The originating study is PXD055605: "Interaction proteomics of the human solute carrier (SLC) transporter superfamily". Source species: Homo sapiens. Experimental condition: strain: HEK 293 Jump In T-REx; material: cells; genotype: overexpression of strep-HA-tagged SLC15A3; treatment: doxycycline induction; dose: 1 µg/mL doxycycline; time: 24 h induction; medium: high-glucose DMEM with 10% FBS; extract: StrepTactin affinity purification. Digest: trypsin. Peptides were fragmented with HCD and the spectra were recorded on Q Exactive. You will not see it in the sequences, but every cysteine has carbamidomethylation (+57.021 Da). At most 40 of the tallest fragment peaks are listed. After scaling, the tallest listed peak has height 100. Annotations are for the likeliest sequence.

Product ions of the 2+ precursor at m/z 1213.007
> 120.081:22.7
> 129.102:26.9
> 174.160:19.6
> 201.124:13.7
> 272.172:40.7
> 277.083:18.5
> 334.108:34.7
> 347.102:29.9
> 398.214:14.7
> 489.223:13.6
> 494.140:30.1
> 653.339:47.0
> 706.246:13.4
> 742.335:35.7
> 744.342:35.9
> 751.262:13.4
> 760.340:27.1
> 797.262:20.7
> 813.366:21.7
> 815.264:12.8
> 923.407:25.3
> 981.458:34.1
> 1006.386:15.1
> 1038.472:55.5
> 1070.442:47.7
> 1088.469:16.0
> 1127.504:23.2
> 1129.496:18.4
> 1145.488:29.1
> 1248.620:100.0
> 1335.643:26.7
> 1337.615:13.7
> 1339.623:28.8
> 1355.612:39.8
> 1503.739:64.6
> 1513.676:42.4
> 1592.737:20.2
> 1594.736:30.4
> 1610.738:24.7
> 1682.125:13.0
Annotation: y2 (272.172); y4 (489.223); y7 (744.342); y10 (1088.469); y11 (1145.488); y13 (1355.612); y15 (1513.676); y16 (1610.738); b7 (815.264); y10-18 (1070.442); y13-18 (1337.615); y16-18 (1592.737); b7-18 (797.262); b10-64 (1006.386); GEM[Oxidation] internal (334.108); CGE internal (347.102); CGEM[Oxidation] internal (494.140); imm(F) (120.081)
Candidate peptides:
  SSFCGEM[Oxidation]PASPLGP[Oxidation]ACPSAGCPR, probability 0.30
  SSFCGEM[Oxidation]PASPLGPACP[Oxidation]SAGCPR, probability 0.05
  something unlisted, probability 0.65
Localization is not certain.
Measured neutral mass: 2423.999 Da